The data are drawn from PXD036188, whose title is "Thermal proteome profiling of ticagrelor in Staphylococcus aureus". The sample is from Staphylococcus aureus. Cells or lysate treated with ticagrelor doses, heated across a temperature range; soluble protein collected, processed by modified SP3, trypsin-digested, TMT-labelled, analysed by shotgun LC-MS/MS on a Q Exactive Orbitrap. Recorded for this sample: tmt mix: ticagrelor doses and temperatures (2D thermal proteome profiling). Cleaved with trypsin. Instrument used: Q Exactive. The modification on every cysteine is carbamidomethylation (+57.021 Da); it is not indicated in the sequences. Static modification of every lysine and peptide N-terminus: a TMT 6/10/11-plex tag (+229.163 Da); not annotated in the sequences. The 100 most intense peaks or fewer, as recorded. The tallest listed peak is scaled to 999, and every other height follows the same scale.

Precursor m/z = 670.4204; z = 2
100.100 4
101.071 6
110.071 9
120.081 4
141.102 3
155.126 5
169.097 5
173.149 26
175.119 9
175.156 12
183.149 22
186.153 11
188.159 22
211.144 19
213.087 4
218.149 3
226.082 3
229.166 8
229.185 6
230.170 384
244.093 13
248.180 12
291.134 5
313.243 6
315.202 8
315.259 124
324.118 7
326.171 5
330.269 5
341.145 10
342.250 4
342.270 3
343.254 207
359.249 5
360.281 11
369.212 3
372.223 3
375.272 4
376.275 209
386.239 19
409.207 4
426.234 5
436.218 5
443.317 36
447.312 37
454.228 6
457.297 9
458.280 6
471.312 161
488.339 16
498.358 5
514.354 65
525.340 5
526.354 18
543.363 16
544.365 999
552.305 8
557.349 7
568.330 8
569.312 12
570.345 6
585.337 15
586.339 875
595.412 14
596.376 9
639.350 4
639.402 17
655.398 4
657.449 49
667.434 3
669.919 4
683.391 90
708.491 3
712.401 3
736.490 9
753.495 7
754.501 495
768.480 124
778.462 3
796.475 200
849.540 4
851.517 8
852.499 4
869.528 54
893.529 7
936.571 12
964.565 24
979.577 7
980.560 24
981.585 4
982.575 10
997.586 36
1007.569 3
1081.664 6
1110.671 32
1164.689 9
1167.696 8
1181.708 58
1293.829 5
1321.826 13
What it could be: {"LQDPIPAK": "99%"}
Formula: C56[13C]8H108N12[15N]2O16
Precursor error: -1.1 ppm
Bond coverage: 7 of 7
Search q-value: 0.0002
Neutral mass: 1338.826 Da
Order not shown by the fragments: none
Matched peaks: 376.275 (y1), 447.312 (y2), 544.365 (y3), 657.449 (y4), 754.501 (y5), 869.528 (y6), 997.586 (y7), 343.254 (b1), 471.312 (b2), 586.339 (b3), 683.391 (b4), 796.475 (b5), 893.529 (b6), 964.565 (b7), 359.249 (y1-NH3), 526.354 (y3-H2O), 851.517 (y6-H2O), 852.499 (y6-NH3), 979.577 (y7-H2O), 980.560 (y7-NH3), 568.330 (b3-H2O), 569.312 (b3-NH3), 778.462 (b5-H2O), 315.259 (a1), 443.317 (a2), 655.398 (a4), 768.480 (a5), 936.571 (a7), 141.102 (internal PA-CO), 169.097 (internal PA), 183.149 (internal PI-CO), 211.144 (internal PI), 213.087 (internal DP), 244.093 (internal QD), 326.171 (internal DPI), 341.145 (internal QDP), 454.228 (internal QDPI), 101.071 (imm. Q), 230.170 (intact tag)